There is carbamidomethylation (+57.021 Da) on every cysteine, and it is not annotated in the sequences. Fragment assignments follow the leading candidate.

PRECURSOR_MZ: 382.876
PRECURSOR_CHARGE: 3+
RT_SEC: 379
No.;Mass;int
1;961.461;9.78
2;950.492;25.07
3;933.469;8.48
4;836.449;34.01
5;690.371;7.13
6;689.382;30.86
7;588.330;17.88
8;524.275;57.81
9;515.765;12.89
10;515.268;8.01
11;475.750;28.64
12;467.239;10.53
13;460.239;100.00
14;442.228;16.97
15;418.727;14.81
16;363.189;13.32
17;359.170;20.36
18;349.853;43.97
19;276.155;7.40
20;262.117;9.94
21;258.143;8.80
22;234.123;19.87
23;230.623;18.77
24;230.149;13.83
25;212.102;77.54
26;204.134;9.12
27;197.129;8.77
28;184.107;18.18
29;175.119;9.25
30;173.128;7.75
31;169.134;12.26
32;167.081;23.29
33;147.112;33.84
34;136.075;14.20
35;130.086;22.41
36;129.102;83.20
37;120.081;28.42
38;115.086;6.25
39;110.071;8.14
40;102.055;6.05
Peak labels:
147.112  y1 +K
276.155  y2 +E
363.189  y3 +S
460.239  y4 +P
230.623  y4++
588.330  y5 +K
689.382  y6 +T
836.449  y7 +F
418.727  y7++
950.492  y8 +N
475.750  y8++
524.275  y9++ +P
349.853  y9+++
197.129  b2 +VP
129.102  y1-H2O
130.086  y1-NH3
258.143  y2-H2O
442.228  y4-H2O
933.469  y8-NH3
467.239  y8-NH3++
515.268  y9-H2O++
515.765  y9-NH3++
169.134  a2
184.107  internal PN-CO
212.102  internal PN
230.149  internal TK
234.123  internal NF-CO
262.117  internal NF
359.170  internal PNF
102.055  immonium E
120.081  immonium F
Possible sequences:
* VPNFTKPSEK (very strong, 99%)
Mods: none
Calculated monoisotopic mass: 1145.6081 Da
Matched intensity: 90%
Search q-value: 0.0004
Protein match: RING finger protein 17 (snd1, Q54WH0)
Position in protein: 385-394
Precursor neutral mass: 1145.606 Da
Order not fixed by the main ion series: none

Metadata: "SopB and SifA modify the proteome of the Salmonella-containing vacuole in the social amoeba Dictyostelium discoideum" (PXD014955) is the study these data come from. Species listed for the study: Dictyostelium discoideum and Salmonella enterica subsp. enterica serovar Typhimurium str. 14028S. Proteolysis: trypsin. Instrument = Q Exactive; fragmentation = HCD.